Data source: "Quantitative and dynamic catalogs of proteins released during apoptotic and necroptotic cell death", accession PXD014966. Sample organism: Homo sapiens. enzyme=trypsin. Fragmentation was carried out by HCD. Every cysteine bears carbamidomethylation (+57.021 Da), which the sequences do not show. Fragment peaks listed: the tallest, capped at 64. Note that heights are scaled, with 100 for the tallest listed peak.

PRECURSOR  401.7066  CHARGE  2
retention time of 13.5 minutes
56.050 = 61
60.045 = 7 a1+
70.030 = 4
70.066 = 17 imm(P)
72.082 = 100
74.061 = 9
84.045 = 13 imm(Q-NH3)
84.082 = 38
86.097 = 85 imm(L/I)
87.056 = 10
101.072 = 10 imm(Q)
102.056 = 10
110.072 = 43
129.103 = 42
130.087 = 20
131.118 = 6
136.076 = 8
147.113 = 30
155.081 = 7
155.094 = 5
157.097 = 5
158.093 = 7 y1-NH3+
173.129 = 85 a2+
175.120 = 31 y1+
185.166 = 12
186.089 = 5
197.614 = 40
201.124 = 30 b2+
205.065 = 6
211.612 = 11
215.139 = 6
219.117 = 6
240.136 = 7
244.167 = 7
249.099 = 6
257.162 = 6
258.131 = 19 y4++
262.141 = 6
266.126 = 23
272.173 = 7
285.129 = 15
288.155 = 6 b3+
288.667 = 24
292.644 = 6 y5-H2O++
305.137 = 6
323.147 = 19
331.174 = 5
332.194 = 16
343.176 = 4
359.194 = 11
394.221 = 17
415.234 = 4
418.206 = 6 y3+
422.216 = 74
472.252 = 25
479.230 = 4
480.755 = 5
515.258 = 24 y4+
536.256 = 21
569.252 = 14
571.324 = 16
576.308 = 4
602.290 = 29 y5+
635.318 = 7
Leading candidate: SLSPQDR, probability 85%
Mods: none | Calculated monoisotopic mass: 801.3981 Da | Precursor error: +0.7 ppm | Matched intensity: 31% | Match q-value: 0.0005 | Species: Homo sapiens | Order taken from the database: S1-L2, Q5-D6